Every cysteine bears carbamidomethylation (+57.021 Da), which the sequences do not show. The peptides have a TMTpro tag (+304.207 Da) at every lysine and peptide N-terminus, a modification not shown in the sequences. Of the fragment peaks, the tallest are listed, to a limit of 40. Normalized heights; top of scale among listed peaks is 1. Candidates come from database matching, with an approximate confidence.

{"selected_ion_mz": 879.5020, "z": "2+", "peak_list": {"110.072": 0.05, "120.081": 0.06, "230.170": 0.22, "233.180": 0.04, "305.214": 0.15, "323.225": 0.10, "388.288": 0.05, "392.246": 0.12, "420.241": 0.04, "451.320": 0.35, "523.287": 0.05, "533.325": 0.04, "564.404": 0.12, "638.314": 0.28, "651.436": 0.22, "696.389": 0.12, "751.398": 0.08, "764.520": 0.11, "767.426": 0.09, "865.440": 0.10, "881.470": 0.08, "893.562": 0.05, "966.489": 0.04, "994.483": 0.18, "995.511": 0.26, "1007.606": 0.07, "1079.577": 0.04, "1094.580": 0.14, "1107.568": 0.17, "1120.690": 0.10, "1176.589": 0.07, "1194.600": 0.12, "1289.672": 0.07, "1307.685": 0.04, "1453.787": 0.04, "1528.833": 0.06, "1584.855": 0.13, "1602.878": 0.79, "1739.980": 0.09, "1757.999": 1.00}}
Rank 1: SMDLNELSLK
ID confidence: 0.99
Alternatives: n/a
Mods: only the fixed ones
Chemical formula: C64[13C]14H134N14[15N]4O24S
Calculated monoisotopic mass: 1756.9890 Da
Mass error: +0.2 ppm
Explained intensity: 60%
Backbone bonds with an ion: 9 of 9
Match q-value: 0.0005
From protein: Leucine-rich PPR motif-containing protein, mitochondrial (LRPPRC, A0A9F2NB06)
Position in protein: 1327-1336
Species: Python bivittatus
Observed mass: 1756.989 Da
Fragment annotation: whole tag = 305.21; b1 = 392.25; y1 = 451.32; b2 = 523.29; y2 = 564.40; b3 = 638.31; y3 = 651.44; b4 = 751.40; y4 = 764.52; b5 = 865.44; y5 = 893.56; a6 = 966.49; b6 = 994.48; y6 = 1007.61; a7 = 1079.58; b7 = 1107.57; y7 = 1120.69; b8-H2O = 1176.59; b8 = 1194.60; b9-H2O = 1289.67; b9 = 1307.69; prec = 1758.00

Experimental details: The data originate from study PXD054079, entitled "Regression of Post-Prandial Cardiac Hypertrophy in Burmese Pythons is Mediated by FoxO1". The biological source of the sample is Python bivittatus. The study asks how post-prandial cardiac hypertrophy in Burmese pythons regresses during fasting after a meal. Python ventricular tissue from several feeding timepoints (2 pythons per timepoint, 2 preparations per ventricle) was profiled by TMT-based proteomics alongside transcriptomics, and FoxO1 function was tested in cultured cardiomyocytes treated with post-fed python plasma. Recorded for this sample: material: heart ventricle tissue; mixed: pooled feeding timepoints (TMT multiplex). The digest was prepared with trypsin. Spectra from Q Exactive HF-X. Charge deconvolution was applied to those fragments whose charge was readable.